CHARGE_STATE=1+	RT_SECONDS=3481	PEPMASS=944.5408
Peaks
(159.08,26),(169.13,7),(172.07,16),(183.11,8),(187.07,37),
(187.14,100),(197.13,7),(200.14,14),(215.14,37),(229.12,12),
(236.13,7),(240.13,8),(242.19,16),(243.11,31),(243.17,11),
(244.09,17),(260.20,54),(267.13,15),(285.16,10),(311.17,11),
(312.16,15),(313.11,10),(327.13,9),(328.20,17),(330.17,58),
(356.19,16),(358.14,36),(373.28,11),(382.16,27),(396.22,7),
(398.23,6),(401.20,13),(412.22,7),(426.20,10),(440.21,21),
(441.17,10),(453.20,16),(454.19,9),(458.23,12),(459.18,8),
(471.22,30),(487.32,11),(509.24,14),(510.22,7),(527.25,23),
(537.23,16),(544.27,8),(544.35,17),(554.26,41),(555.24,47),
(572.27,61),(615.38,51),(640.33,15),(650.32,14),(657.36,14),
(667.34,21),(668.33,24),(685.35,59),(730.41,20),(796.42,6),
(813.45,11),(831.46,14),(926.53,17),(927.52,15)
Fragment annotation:
187.14  a2
572.27  b6
685.35  b7
330.17  b3
260.20  y2
615.38  y6
555.24  b6-NH3
554.26  b6-H2O
215.14  b2
187.07  int DA
358.14  int DAGN
243.11  int AGN
159.08  int DA-CO
668.33  b7-NH3
667.34  b7-H2O
440.21  b5-H2O
730.41  y7
544.35  y5
926.53  p-H2O
244.09  int DAG
356.19  int AGNI
172.07  int GN
242.19  y2-H2O
927.52  p-NH3
657.36  a7
401.20  b4
458.23  b5
229.12  int LD
373.28  y3
487.32  y4
813.45  b8
285.16  int GNI
544.27  a6
796.42  b8-NH3
Candidates, best first:
* TLDAGNIKL [confident]
Modifications: none | Formula: C41H73N11O14 | Cleavages seen: 7 of 8 | From protein: Pre-mRNA-processing factor 40 homolog A (PRPF40A, O75400) | Location: 711-719 | Species: Homo sapiens | Precursor neutral mass: 943.534 Da | Residues the ladder does not order: T1-L2

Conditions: The sample was taken from Homo sapiens. The sample: run type: fraction series; strain: SK-N-MC expressing HLA-A*02:01; material: cells; health: Ewing sarcoma; treatment: interferon gamma; dose: 100 IU/mL; time: 24 h; extract: HLA class I peptides (bb7.2 immunoprecipitation); fraction: 10. Digestion enzyme: none used. The spectra come from Orbitrap Fusion, and fragmentation was by HCD.